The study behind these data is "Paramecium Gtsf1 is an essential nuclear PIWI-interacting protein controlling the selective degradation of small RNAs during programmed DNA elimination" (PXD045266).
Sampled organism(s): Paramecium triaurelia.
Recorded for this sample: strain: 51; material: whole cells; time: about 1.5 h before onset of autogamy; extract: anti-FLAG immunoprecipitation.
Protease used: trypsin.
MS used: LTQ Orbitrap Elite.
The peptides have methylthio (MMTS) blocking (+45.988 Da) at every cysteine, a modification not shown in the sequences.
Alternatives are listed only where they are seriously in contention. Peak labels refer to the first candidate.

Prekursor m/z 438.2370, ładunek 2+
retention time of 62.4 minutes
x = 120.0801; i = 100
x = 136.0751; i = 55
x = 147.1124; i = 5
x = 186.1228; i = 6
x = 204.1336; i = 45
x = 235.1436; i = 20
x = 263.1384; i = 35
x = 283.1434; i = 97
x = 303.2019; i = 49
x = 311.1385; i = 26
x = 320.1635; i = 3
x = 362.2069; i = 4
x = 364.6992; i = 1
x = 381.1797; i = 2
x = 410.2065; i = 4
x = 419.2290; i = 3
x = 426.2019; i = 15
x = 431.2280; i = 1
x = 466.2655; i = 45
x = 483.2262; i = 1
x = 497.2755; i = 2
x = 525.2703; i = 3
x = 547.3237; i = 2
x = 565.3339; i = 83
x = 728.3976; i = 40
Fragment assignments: y1+ +K = 147.1124 | y2+ +G = 204.1336 | y3+ +V = 303.2019 | y4+ +Y = 466.2655 | y5+ +V = 565.3339 | y6+ +Y = 728.3976 | y6++ = 364.6992 | b2+ +FY = 311.1385 | b3+ +V = 410.2065 | y2-H2O+ = 186.1228 | a2+ = 283.1434 | int. YV-CO = 235.1436 | int. YV = 263.1384 | int. VYV = 362.2069 | int. VYVG = 419.2290 | int. YVY = 426.2019 | int. YVYV = 525.2703 | immonium F = 120.0801 | immonium Y = 136.0751
Peptide: FYVYVGK, 0.99
Theoretical neutral mass: 874.4589 Da
Precursor error: +0.6 ppm
Bonds covered: 6 of 6
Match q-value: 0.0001